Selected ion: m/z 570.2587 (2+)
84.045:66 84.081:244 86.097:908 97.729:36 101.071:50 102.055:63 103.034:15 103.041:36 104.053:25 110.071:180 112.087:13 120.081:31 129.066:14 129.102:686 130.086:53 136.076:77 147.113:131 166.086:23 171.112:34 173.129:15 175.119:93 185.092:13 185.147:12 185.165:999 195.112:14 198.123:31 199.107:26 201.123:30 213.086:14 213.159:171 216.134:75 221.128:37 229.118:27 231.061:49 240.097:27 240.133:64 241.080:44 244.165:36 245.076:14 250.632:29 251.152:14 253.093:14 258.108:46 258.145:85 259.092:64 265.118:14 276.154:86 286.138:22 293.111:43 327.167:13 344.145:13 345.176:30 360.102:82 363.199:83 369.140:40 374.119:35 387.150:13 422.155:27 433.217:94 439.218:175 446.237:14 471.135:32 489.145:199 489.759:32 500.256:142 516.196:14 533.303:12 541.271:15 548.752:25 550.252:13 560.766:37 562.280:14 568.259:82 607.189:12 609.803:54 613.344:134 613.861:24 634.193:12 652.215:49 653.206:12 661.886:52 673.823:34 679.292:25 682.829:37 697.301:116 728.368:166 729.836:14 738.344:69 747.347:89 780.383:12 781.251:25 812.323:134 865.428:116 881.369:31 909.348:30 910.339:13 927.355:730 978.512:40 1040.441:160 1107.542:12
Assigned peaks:
84.045: immonium E-H2O
84.081: immonium K-NH3
86.097: immonium L/I
102.055: immonium E
129.102: y1-H2O
130.086: y1-NH3
136.076: immonium Y
147.113: y1
185.165: a2
201.123: int. ID-CO
213.159: b2
229.118: int. ID
231.061: int. DD
241.080: int. EE-H2O
245.076: int. DE
258.145: y2-H2O
259.092: int. EE
265.118: int. EY-CO
276.154: y2
293.111: int. EY
344.145: int. IDD
360.102: int. DDE
374.119: int. DEE
422.155: int. EEY
439.218: y3
489.145: int. DDEE
550.252: y4-H2O
568.259: y4
679.292: y5-H2O
697.301: y5
812.323: y6
909.348: y7-H2O
927.355: y7
1040.441: y8
Call: VIDDEEYEK 0.95
Modified residues: none
Formula: C49H74N10O21
Theoretical neutral mass: 1138.5030 Da
Matched intensity: 68%
Backbone bonds with an ion: 8 of 8
Neutral mass: 1138.503 Da
Residues the ladder does not order: none
Likely co-fragmented peptide: SKEEQELHDIHSTR, 3+, precursor 570.28. Ions: y1 175.119, b2 216.134, b3 345.176, y3 363.199, y4 500.256, y5 613.344, y6 728.368, y7 865.428, y8 978.512

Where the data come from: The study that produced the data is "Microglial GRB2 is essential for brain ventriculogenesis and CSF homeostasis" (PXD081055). In terms of species, the sample is from Mus musculus. Recorded for this sample: material: whole brain; genotype: microglia-specific Grb2 knockout (Cx3cr1-Cre Grb2 fl/fl); health: hydrocephalus. Digestion protease: trypsin. The instrument was Q Exactive Plus, and the fragmentation method was HCD.